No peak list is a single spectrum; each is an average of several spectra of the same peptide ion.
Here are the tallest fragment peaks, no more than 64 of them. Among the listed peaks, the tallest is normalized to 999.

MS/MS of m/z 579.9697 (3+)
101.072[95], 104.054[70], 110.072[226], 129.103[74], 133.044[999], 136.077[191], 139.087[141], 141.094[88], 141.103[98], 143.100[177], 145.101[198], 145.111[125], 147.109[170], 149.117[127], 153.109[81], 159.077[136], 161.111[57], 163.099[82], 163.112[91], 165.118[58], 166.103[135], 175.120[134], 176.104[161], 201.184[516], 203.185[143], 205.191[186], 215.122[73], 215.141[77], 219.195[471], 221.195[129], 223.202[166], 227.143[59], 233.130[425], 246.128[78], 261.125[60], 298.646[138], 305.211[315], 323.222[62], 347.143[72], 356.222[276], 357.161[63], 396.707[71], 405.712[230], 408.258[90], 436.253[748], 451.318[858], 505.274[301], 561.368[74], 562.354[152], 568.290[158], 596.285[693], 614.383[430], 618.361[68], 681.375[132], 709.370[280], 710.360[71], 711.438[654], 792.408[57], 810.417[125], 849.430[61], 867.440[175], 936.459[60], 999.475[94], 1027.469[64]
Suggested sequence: [+304.2054]-MC[+57.0215]ITGC[+57.0215]PYK[+304.2054] [0.99]
Molecular formula: C61[13C]14H124N18[15N]2O20S3 | Calculated monoisotopic mass: 1736.8873 Da | Matched intensity: 51% | Source protein: Respiratory nitrate reductase 1 beta chain (narH, P11349) | Residues: 222-230
Matched peaks: y1 (451.318); y2 (614.383); y3 (711.438); y3^2 (356.222); b1 (436.253); b2 (596.285); b3 (709.370); b4 (810.417); b5 (867.440); b6 (1027.469); b4-18 (792.408); b5-18 (849.430); a1 (408.258); a2 (568.290); a3 (681.375); a6 (999.475); imm(M) (104.054); imm(C(cam)) (133.044); imm(Y) (136.077); intact tag (305.211)

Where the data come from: The biological material was derived from Escherichia coli. MS/MS fragmentation: HCD.